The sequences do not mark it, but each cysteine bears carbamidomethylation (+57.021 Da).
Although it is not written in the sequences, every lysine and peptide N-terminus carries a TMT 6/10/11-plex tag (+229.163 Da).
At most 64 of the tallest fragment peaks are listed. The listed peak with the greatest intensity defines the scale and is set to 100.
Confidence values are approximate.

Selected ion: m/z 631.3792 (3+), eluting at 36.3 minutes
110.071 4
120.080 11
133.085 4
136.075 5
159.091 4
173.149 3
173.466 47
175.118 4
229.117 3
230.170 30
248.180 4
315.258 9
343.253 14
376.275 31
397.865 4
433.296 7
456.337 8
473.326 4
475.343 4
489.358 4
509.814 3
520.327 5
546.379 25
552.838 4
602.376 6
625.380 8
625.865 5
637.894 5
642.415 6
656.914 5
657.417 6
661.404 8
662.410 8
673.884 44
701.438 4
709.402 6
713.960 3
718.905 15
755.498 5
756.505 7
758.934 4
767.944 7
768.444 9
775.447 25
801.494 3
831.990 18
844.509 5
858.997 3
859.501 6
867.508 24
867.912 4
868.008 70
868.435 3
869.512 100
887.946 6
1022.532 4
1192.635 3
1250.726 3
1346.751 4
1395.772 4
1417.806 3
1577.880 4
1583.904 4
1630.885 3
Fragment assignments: {"y1 +K": 376.275, "y2 +V": 475.343, "y3 +A": 546.379, "y9": 1250.726, "y9(2+)": 625.865, "y10(2+) +W": 718.905, "y11(2+) +L": 775.447, "b1 +L": 343.253, "b2 +L": 456.337, "b3 +W": 642.415, "b4 +L": 755.498, "b9": 1346.751, "b10 +A": 1417.806, "a1": 315.258, "parent-H2O(3+)": 625.380, "immonium W": 159.091, "intact tag": 230.170}
Rank 1: LLWLIQNVDAVK plus a sodium ion in place of a proton (+21.982 Da), site not determined [very likely, 90%]
Source protein: glycerol kinase (CTHT_0042250, G0SAG9)
Position in protein: 206-217
Taxon: Chaetomium thermophilum
Precursor neutral mass: 1891.116 Da

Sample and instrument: Sample species: Thermochaetoides thermophila. Experimental condition: strain: CGMCC 3.17990; material: mycelium; medium: CCM medium; time: 3 days growth; temperature: 30, 50 and 55 °C mixed in one TMT set; fraction: 13. The proteins were cleaved with trypsin. How were the spectra acquired? On Q Exactive Plus, using HCD.